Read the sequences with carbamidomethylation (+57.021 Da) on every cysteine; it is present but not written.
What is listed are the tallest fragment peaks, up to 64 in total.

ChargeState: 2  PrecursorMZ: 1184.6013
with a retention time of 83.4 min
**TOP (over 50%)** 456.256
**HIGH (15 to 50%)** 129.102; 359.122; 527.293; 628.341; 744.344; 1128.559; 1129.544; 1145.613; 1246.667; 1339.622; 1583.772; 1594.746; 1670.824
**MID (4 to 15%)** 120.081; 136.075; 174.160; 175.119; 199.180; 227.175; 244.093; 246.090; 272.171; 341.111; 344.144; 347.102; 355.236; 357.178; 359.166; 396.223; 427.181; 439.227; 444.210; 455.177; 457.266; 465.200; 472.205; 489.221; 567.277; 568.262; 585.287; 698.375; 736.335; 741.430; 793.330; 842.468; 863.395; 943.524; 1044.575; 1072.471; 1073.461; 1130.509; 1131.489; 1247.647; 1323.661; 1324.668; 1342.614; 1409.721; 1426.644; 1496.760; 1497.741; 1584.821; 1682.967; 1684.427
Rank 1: LLQDDISSSYTTTTTITAPPSR (0.99)
Modifications: none
Formula: C101H166N26O39
Monoisotopic mass: 2367.1805 Da
Mass error: +3.2 ppm
Explained intensity: 56%
Bonds covered: 17 of 21
Measured neutral mass: 2367.188 Da
Order not shown by the fragments: P19-S21
Matched peaks: y1 175.12 | y4 456.26 | y5 527.29 | y6 628.34 | y7 741.43 | y8 842.47 | y9 943.52 | y10 1044.58 | y11 1145.61 | y12 1246.67 | y13 1409.72 | y14 1496.76 | y15 1583.77 | y16 1670.82 | b2 227.18 | b3 355.24 | b5 585.29 | b6 698.38 | y4-NH3 439.23 | b5-H2O 567.28 | b5-NH3 568.26 | a2 199.18 | int QD 244.09 | int DDI 344.14 | int LQD 357.18 | int QDD 359.12 | int LQDD 472.21 | imm(Y) 136.08

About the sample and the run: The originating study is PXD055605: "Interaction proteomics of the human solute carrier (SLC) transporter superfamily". The sample material stems from Homo sapiens. Sample conditions: strain: HEK 293 Jump In T-REx; material: cells; genotype: overexpression of strep-HA-tagged SLC15A3; treatment: doxycycline induction; dose: 1 µg/mL doxycycline; time: 24 h induction; medium: high-glucose DMEM with 10% FBS; extract: StrepTactin affinity purification. Proteins were proteolysed with trypsin. The fragmentation method was HCD, and the measurements were made on Q Exactive.